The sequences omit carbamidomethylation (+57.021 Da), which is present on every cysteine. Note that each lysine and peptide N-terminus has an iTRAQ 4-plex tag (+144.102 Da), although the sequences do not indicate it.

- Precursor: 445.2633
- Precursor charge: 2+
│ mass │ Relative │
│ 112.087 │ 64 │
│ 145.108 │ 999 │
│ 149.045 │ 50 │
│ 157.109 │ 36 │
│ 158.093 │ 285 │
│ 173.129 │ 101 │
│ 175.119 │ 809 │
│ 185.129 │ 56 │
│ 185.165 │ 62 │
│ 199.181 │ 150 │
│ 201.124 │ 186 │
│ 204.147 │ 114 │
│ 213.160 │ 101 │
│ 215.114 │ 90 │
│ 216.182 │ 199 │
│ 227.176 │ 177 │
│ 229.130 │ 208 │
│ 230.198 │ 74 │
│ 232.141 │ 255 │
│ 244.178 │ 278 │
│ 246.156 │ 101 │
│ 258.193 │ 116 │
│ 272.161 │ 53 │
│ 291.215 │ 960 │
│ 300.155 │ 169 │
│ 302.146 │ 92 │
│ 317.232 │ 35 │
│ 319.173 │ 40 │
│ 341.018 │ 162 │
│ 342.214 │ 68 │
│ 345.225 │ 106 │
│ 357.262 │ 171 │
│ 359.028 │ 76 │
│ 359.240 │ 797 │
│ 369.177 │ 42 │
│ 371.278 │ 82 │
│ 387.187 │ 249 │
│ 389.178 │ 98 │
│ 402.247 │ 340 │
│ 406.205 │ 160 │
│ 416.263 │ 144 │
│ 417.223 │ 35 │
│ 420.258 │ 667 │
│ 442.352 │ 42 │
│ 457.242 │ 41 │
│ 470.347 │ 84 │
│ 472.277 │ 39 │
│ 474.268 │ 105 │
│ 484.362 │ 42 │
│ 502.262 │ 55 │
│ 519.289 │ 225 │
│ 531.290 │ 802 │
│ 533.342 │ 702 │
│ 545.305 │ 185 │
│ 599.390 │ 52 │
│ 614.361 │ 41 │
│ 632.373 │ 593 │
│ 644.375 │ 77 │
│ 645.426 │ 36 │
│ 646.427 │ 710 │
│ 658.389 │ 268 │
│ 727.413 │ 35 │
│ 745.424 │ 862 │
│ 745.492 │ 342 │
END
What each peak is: imm R-NH3 (112.087); whole tag (145.108); y1-H2O (157.109); y1-NH3 (158.093); y1 (175.119); a1 (204.147); y2-NH3 (229.130); b1 (232.141); y2 (246.156); int LAD (300.155); a2 (317.232); y3-NH3 (342.214); b2 (345.225); y3 (359.240); b3 (416.263); y4-NH3 (457.242); y4 (474.268); b4 (531.290); y5 (545.305); b5 (644.375); y6 (658.389)
Matches:
  SLADIAR	0.99
Chemical formula: C35[13C]3H68N11[15N]O12
Calculated monoisotopic mass: 888.5151 Da
Error: -3.4 ppm
Backbone bonds with an ion: 6 of 6
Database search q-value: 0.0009
Protein: Proteasome subunit alpha type-3 (Psma3, O70435)
Location: 87-93
Precursor neutral mass: 888.512 Da
Order not shown by the fragments: none

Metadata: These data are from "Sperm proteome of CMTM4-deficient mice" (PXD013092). Biological source: Mus musculus. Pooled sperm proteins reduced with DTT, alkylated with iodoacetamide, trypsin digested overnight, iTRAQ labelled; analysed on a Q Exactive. Experimental condition: material: sperm; itraq mix: Cmtm4 knockout and wild type. Protease: trypsin. The spectra were recorded on Q Exactive.